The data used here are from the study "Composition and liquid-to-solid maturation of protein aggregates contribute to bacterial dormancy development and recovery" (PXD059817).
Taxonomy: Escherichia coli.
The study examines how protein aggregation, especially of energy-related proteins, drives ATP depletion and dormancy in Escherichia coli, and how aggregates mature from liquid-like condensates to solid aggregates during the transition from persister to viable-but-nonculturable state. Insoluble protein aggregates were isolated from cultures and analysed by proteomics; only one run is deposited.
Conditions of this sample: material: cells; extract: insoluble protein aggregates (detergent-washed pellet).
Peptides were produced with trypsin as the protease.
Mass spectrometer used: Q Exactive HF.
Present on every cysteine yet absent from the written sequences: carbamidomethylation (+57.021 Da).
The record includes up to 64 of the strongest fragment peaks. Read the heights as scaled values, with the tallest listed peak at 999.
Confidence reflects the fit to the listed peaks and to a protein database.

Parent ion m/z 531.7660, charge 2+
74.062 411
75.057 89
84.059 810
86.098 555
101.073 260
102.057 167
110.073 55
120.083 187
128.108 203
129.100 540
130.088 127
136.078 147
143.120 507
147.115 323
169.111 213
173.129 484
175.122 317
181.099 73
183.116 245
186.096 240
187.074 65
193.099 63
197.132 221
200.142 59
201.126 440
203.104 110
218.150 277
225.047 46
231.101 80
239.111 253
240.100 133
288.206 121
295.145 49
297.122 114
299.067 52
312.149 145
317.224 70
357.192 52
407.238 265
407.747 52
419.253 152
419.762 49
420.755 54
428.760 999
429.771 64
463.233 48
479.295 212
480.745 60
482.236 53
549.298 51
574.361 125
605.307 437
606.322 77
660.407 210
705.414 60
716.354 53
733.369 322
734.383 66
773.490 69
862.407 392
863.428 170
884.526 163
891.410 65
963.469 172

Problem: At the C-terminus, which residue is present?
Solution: Arginine (R)

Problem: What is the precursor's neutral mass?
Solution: Neutral mass = 2 × (m/z − 1.00728) = 1061.517 Da.

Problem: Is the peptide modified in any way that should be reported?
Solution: No.

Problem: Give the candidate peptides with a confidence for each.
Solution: VTEQGEMIR
Probability correct: 0.99

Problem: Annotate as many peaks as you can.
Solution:
74.062 imm(T)
86.098 imm(L/I)
101.073 imm(Q)
102.057 imm(E)
173.129 a2
175.122 y1
183.116 b2-H2O
201.126 b2
288.206 y2
312.149 b3-H2O
419.253 y3
482.236 y8++
605.307 y5
716.354 y6-NH3
733.369 y6
862.407 y7
963.469 y8

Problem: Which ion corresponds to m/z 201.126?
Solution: The peak at m/z 201.126 is assigned to b2, which represents the first 2 residues (VT), charge 1+.

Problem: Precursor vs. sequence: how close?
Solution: Calc. m/z 531.7660, error -0.1 ppm.

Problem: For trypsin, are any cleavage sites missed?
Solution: No.